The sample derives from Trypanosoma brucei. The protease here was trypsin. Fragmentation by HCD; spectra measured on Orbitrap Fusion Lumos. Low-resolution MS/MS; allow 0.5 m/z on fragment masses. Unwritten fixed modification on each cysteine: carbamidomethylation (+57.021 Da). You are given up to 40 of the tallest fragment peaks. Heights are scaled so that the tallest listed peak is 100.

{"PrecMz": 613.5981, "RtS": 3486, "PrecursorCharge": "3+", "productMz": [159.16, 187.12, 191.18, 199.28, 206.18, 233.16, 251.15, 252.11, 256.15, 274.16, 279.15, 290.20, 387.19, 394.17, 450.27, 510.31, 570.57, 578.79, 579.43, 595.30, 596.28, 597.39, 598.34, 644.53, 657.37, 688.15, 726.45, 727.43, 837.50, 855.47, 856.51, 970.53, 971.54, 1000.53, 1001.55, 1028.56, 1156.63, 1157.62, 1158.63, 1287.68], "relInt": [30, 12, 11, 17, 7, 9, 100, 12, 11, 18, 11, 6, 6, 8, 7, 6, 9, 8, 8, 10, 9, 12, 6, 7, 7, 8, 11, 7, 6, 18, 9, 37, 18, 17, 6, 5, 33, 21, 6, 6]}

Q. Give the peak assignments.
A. y3 450.27, y4 597.39, y5 726.45, y6 855.47, y7 970.53, y8 1156.63, y8(2+) 578.79, y9 1287.68, y9(2+) 644.53, y10(2+) 688.15, b2 279.15, b3 394.17, b4(2+) 233.16, y4-18 579.43, y6-18 837.50, a2 251.15, immonium W 159.16, y4+i 598.34, y6+i 856.51, y7+i 971.54, y8+i 1157.62

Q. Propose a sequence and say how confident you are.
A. DYDASMWDEEFFRK (near certain)

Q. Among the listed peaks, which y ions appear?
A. y3, y4, y5, y6, y7, y8, y9 and y10.

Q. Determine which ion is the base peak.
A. m/z 251.15 = a2; the first 2 residues (DY), charge 1+, minus CO.

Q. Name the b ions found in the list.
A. b2, b3 and b4.

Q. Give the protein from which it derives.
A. Reiske iron-sulfur protein, mitochondrial (Tb09.211.4700, Q38D40), residues 102 to 115.